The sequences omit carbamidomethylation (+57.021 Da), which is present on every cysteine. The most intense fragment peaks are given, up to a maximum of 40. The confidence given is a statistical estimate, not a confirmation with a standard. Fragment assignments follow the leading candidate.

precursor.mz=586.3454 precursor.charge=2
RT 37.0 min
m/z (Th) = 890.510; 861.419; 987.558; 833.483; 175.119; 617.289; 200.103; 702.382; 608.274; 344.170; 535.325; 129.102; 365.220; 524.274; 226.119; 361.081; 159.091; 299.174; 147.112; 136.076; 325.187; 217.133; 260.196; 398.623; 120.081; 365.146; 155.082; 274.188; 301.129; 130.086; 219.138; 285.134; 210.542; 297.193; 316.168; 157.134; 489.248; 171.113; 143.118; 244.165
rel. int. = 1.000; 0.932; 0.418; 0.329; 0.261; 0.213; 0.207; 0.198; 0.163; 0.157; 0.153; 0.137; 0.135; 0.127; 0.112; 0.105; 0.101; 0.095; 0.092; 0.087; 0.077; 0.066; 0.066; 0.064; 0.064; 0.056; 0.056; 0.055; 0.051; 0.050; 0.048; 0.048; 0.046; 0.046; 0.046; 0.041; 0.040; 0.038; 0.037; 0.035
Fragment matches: 120.081 imm(F) | 129.102 y1-H2O | 130.086 y1-NH3 | 147.112 y1 | 157.134 a2 | 226.119 internal-APG | 299.174 internal-AVQ | 325.187 internal-PGAV | 365.220 y3 | 535.325 y5 | 833.483 y8 | 890.510 y9 | 987.558 y10
Possible sequences:
1. LAPGAVQAVFAK [confident]
Modified residues: none
Calculated mass: 1170.6761 Da
Explained intensity: 45%
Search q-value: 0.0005
Residues whose order the peaks leave open: L1-A2, A5-Q7, A8-V9, F10-A11

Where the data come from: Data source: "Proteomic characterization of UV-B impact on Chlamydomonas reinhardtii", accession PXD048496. Sample from Chlamydomonas reinhardtii. Experimental condition: material: cells, membrane-enriched pellet; treatment: UV-B; time: 16 h; medium: High Salt Medium. For digestion, trypsin was used. Instrument | Q Exactive HF.